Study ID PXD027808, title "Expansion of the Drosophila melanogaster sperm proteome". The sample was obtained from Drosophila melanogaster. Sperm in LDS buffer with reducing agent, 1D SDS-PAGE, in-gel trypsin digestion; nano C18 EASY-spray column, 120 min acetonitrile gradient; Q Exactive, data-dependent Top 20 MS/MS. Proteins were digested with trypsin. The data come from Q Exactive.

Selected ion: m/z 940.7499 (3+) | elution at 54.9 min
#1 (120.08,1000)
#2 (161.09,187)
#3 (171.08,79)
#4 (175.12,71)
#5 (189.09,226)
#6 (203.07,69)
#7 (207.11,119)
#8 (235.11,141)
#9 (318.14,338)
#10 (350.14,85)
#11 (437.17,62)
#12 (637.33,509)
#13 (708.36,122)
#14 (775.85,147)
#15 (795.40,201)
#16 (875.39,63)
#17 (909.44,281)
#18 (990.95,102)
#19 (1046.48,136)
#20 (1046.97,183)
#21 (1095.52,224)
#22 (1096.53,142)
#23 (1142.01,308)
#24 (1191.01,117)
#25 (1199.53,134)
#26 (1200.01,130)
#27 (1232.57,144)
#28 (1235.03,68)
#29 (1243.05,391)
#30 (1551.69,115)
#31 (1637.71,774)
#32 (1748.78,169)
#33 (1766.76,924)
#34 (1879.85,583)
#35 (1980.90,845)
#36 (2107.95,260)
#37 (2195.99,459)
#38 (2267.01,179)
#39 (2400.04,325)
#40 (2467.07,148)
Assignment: TSFSDSSQTIESGSSSHWNSAPTTYR - 0.99
Chemical formula: C118H174N34O47 | Calculated monoisotopic mass: 2819.2271 Da | Share of listed intensity explained: 85% | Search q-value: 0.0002 | From protein: GH27752p (Dmel\CG8813, Q9VQI4)
Fragment annotation:
- F immonium, 120.08
- a2, 161.09
- b2-H2O, 171.08
- y1, 175.12
- b2, 189.09
- internal SD, 203.07
- internal SF-CO, 207.11
- internal SF, 235.11
- b3-H2O, 318.14
- internal SFSD, 437.17
- y5, 637.33
- y6, 708.36
- y14++, 775.85
- y7, 795.40
- y8, 909.44
- y18++, 990.95
- y19-NH3++, 1046.48
- y9, 1095.52
- y21++, 1142.01
- y22-NH3++, 1191.01
- y22++, 1199.53
- y10, 1232.57
- y23++, 1243.05
- y15, 1637.71
- y16-H2O, 1748.78
- y16, 1766.76
- y17, 1879.85
- y18, 1980.90
- y20, 2195.99
- y23-H2O, 2467.07